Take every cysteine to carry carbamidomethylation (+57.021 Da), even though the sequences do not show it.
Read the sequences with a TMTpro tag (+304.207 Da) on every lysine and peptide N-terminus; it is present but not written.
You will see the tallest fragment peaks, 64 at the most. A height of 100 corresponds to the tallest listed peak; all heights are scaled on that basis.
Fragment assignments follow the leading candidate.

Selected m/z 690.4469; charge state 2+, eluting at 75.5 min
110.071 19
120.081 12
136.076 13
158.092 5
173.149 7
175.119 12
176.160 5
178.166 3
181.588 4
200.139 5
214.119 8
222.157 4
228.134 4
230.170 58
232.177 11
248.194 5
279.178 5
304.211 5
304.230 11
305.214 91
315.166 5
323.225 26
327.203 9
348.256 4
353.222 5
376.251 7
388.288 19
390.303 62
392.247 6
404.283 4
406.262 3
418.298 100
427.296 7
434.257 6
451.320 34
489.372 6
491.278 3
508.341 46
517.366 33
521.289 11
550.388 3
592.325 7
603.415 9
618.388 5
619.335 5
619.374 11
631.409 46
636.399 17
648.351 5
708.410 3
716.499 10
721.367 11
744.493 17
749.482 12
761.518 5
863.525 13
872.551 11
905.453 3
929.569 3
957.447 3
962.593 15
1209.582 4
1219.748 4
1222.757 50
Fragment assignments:
418.30,b1
305.21,tag ion
390.30,a1
631.41,b3
508.34,y2
451.32,y1
517.37,b2
636.40,y3
744.49,b4
962.59,y6
863.53,y5
749.48,y4
619.37,y3-NH3
872.55,b5
716.50,a4
327.20,VNL internal
603.42,a3
214.12,VN internal
489.37,a2
618.39,y3-H2O
200.14,NL-CO internal
228.13,NL internal
929.57,b6
Likeliest peptide: IVNLQGK
Chance of being right: 99%
Elemental formula: C50[13C]14H112N12[15N]4O16 | Taxon: Mus musculus | Neutral mass: 1378.879 Da | Order taken from the database: none

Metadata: The material is from Mus musculus. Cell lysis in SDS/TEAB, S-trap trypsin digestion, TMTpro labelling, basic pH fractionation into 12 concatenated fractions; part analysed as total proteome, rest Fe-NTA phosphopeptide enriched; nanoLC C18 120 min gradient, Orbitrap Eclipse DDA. The peptides come from proteins digested with trypsin.